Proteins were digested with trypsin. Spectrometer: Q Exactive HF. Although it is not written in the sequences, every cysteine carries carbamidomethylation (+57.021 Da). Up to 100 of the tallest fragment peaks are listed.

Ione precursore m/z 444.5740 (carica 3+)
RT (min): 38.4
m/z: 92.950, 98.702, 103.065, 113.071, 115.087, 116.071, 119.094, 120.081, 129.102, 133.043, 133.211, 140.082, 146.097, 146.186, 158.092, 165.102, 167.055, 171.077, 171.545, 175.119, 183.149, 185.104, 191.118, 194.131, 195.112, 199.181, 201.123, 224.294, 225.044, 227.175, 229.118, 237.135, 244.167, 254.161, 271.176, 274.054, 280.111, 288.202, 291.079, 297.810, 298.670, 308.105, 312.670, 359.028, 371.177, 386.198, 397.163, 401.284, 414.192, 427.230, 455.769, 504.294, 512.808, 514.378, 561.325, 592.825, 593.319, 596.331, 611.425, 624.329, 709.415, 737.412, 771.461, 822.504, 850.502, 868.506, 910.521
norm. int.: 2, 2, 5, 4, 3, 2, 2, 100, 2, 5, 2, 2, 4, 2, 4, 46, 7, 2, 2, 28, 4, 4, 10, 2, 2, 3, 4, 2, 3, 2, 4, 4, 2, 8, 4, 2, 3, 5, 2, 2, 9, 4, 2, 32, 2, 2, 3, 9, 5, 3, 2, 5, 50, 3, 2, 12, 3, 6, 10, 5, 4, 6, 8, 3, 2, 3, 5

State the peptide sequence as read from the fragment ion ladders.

The neutral mass of the precursor (m/z 444.5740, 3+) is 1330.700 Da.

Reading the y ions from the C-terminus, with water plus a proton (19.018) as the start:
y1 175.119: +156.101 = R
y2 288.202: +113.083 = L/I
y3 401.284: +113.082 = L/I
y4 514.378: +113.094 = L/I
y5 611.425: +97.047 = P
y6 771.461: +160.036 = C(+57.02)
Last y ion to MH+: 560.25 = a stretch that the mass alone does not identify

Putting the steps together: [560.25]CPLLLR. This is not a full sequence. L stands for leucine or isoleucine, which have the same mass.

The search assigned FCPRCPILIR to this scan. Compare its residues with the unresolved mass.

- FC(cam)PR: calculated 560.253, observed 560.25
Calculated mass 1330.700 Da; observed 1330.700 Da.

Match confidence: 99%
Annotated peaks: 120.081 = Imm-F, 133.043 = Imm-C(cam), 158.092 = y1-17, 175.119 = y1, 199.181 = IL-28 internal, 227.175 = IL internal, 254.161 = PR internal, 271.176 = y2-17, 280.111 = a2, 288.202 = y2, 308.105 = b2, 371.177 = CPI internal, 401.284 = y3, 414.192 = CPR internal, 455.769 = y7-17^2, 504.294 = y8-17^2, 512.808 = y8^2, 514.378 = y4, 592.825 = y9^2, 611.425 = y5, 624.329 = PRCPI internal, 737.412 = PRCPIL internal, 771.461 = y6, 910.521 = y7-17